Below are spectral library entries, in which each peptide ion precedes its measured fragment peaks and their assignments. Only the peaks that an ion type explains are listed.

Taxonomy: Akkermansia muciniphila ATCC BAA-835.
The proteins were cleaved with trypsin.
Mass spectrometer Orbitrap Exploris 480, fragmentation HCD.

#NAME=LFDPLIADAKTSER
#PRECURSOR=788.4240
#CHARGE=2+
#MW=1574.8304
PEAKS
120.081 : 15 Imm-F
175.119 : 13 y1
183.149 : 12 PL-CO internal
185.093 : 5 DP-CO internal
211.144 : 19 PL internal
213.088 : 6 DP internal
233.165 : 18 a2
261.160 : 8 b2
324.228 : 8 PLI internal
326.171 : 14 DPL internal
376.187 : 15 b3
391.197 : 4 y3
439.254 : 5 DPLI internal
473.240 : 8 b4
492.246 : 7 y4
495.768 : 10 y9²⁺
510.289 : 5 PLIAD internal
558.327 : 6 a5
586.321 : 13 b5
600.833 : 100 y11²⁺
620.332 : 7 y5
658.347 : 31 y12²⁺
691.373 : 24 y6
731.885 : 8 y13²⁺
779.412 : 7 precursor-H2O²⁺
806.403 : 28 y7
877.438 : 90 y8
990.522 : 44 y9
1103.599 : 12 y10
1200.660 : 45 y11
1315.687 : 19 y12
Confidence in the match: 99%

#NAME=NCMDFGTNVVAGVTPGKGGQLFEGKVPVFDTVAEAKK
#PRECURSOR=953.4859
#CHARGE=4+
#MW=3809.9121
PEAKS
104.053 : 25 Imm-M
120.081 : 13 Imm-F
129.102 : 32 y1-H2O
186.124 : 10 GK internal
190.065 : 45 a2
214.119 : 6 NV internal
218.060 : 74 b2
247.074 : 7 MD internal
315.167 : 6 TNV internal
332.073 : 9 b3-NH3
344.196 : 7 PVF internal
346.244 : 6 y3
349.100 : 33 b3
350.086 : 10 CMD internal
372.188 : 9 GTNV internal
447.101 : 18 b4-NH3
464.128 : 42 b4
583.197 : 7 a5
602.834 : 15 y11²⁺
611.197 : 7 b5
744.927 : 6 y14²⁺
746.441 : 9 y7
801.452 : 11 y23³⁺
835.134 : 6 y24³⁺
861.458 : 7 y8
910.832 : 16 y27³⁺
943.856 : 15 y28³⁺
982.370 : 6 b9
1008.533 : 11 y9
1048.567 : 6 y31³⁺
1060.585 : 6 y20²⁺
1067.588 : 21 y32³⁺
1067.920 : 51 y32³⁺+i
1116.610 : 16 y33³⁺
1154.947 : 14 y34³⁺
1155.285 : 41 y34³⁺+i
1186.636 : 6 y11-H2O
1198.643 : 14 y35³⁺
1201.660 : 41 y23²⁺
1204.660 : 100 y11
1243.674 : 7 y24-NH3²⁺
1252.183 : 22 y24²⁺
1301.729 : 7 y25²⁺
1303.724 : 18 y12
1330.237 : 25 y26²⁺
1365.755 : 33 y27²⁺
1415.290 : 18 y28²⁺
Confidence in the match: 99%